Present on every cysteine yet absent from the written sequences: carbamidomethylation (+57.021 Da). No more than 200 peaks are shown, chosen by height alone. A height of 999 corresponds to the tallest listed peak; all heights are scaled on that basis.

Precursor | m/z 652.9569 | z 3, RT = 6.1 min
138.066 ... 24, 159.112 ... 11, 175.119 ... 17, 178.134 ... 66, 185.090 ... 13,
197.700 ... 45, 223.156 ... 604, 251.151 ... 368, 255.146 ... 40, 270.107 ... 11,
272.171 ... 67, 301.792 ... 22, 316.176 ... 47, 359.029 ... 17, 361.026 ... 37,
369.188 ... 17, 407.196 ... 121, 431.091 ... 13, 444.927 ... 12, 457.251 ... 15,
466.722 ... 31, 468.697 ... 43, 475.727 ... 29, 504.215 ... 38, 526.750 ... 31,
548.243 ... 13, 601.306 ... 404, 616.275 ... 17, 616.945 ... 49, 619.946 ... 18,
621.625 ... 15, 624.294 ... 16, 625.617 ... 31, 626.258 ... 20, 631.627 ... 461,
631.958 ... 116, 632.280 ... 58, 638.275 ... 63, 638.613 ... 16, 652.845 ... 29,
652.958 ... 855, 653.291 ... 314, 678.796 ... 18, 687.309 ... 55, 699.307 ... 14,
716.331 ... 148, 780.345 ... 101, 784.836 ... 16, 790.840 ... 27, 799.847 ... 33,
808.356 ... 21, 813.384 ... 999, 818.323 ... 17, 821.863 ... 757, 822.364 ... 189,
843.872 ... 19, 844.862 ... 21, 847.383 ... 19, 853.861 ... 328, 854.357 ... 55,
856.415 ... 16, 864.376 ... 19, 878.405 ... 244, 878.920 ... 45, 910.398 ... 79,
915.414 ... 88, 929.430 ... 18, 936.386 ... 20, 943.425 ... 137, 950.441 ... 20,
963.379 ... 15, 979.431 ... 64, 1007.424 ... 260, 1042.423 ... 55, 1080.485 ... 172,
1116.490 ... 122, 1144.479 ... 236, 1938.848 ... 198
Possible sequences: {"HIM[+15.9949]GEATSAAHPDGSANPR + a sodium ion in place of a proton (+21.982 Da) (site open)": 0.90}
Source protein: DNA ligase (SMACR_00082, A0A8S8ZKB7)
Location: 223-241
Taxon: Sordaria macrospora
Observed mass: 1955.849 Da
Peak labels:
m/z 175.119: y1
m/z 223.156: a2
m/z 251.151: b2
m/z 255.146: y2-NH3
m/z 270.107: internal-PDG
m/z 272.171: y2
m/z 369.188: y3-NH3
m/z 407.196: y8 2+
m/z 457.251: y4
m/z 466.722: y9-H2O 2+
m/z 468.697: b9 2+
m/z 475.727: y9 2+
m/z 504.215: b10 2+
m/z 601.306: y6
m/z 631.627: precursor-CH4SO 3+
m/z 631.958: precursor-CH4SO 3+ iso1
m/z 652.958: precursor 3+
m/z 653.291: precursor 3+ iso1
m/z 699.307: y7-NH3
m/z 716.331: y7
m/z 780.345: y16 2+
m/z 813.384: y8
m/z 821.863: y17-CH4SO 2+
m/z 822.364: y17-CH4SO 2+ iso1
m/z 844.862: y17-H2O 2+
m/z 853.861: y17 2+
m/z 854.357: y17 2+ iso1
m/z 878.405: y18-CH4SO 2+
m/z 910.398: y18 2+
m/z 936.386: b9
m/z 943.425: b10-CH4SO
m/z 950.441: y9
m/z 979.431: a10
m/z 1007.424: b10
m/z 1080.485: b11-CH4SO
m/z 1116.490: a11
m/z 1144.479: b11

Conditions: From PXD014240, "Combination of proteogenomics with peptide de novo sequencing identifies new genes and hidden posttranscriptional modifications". Sample organism: Sordaria macrospora. The sample: strain: R19027 (wild type); genotype: wild type; genome: PRJNA391581; material: mycelium; time: 7 days; medium: BMM liquid medium; method: trypsin digestion, pH 8. Protein digestion was performed with trypsin.